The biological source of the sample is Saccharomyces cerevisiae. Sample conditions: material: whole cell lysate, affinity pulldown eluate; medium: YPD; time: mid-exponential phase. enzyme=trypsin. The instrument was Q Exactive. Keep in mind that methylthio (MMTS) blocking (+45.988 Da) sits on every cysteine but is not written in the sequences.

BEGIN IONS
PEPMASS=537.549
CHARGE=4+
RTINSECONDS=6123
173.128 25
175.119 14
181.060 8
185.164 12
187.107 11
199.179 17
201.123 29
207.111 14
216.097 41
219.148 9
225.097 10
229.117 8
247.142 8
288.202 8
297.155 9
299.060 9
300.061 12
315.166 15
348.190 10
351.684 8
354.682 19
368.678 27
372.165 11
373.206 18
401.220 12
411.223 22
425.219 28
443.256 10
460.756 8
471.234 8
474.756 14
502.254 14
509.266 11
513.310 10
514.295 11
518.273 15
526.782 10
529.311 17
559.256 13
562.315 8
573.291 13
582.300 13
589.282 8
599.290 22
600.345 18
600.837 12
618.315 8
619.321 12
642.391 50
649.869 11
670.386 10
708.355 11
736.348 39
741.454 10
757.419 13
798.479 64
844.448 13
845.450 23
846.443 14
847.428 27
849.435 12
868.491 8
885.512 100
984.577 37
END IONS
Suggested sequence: FSHVQHLVSQVSGVLRPEK (near certain, 99%)
Chemical formula: C96H155N29O27; Matched intensity: 60%; Bond coverage: 14 of 18; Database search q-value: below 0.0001; Protein match: Anthranilate synthase component 1 (TRP2, P00899); Organism: Saccharomyces cerevisiae; Order taken from the database: F1-H3, P17-K19
Labelled peaks:
187.107  y(3)++
207.111  a(2)
216.097  internal SQ
225.097  internal SH
297.155  internal VSQ-H2O
315.166  internal VSQ
368.678  b(6)++
372.165  b(3)
373.206  y(3)
425.219  b(7)++
443.256  y(8)++
471.234  b(4)
474.756  b(8)++
509.266  b(9)-H2O++
518.273  b(9)++
529.311  y(4)
573.291  b(10)-H2O++
582.300  b(10)++
599.290  b(5)
600.345  y(11)++
642.391  y(5)
649.869  y(12)++
708.355  a(6)
736.348  b(6)
741.454  y(6)
798.479  y(7)
849.435  b(7)
868.491  y(8)-NH3
885.512  y(8)
984.577  y(9)